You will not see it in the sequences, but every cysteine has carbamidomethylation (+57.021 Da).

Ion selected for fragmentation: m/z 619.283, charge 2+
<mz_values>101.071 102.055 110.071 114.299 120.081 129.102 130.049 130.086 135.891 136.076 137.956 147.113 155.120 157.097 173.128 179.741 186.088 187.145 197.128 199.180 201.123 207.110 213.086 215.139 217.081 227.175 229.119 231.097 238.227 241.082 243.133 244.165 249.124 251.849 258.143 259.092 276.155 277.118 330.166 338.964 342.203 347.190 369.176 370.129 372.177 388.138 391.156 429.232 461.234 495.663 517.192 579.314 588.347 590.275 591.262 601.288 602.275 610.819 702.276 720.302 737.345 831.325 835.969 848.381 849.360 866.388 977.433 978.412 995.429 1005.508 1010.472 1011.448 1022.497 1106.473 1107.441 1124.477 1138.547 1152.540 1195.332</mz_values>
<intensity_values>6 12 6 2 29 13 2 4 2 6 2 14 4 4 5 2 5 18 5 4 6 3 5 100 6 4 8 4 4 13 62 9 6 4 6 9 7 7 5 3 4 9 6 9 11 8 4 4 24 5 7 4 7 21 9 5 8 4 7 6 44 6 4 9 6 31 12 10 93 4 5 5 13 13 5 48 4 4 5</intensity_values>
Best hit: IEEEFENAEK - almost certain
Modifications: none; Intensity explained: 68%; Cleavages seen: 9 of 9; Neutral mass: 1236.551 Da; Order not fixed by the main ion series: none
Fragment annotation:
| m/z | ion |
|---|---|
| 215.14 | a2 |
| 995.43 | y8 |
| 243.13 | b2 |
| 1124.48 | y9 |
| 737.35 | y6 |
| 866.39 | y7 |
| 120.08 | F immonium |
| 461.23 | y4 |
| 590.28 | y5 |
| 147.11 | y1 |
| 241.08 | int. EE-H2O |
| 129.10 | y1-H2O |
| 102.06 | E immonium |
| 372.18 | b3 |
| 978.41 | y8-NH3 |
| 347.19 | y3 |
| 259.09 | int. EE |
| 848.38 | y7-H2O |
| 277.12 | int. EF |
| 276.16 | y2 |
| 258.14 | y2-H2O |
| 249.12 | int. EF-CO |
| 849.36 | y7-NH3 |
| 369.18 | y6++ |
| 1107.44 | y9-NH3 |
| 330.17 | y3-NH3 |
| 186.09 | int. NA |
| 130.09 | y1-NH3 |
| 231.10 | int. EE-CO |

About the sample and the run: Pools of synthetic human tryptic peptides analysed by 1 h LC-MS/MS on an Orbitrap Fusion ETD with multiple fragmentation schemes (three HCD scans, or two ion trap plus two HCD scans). Sample details: run type: standard. Fragmentation | HCD. These are synthetic peptides, not a digest.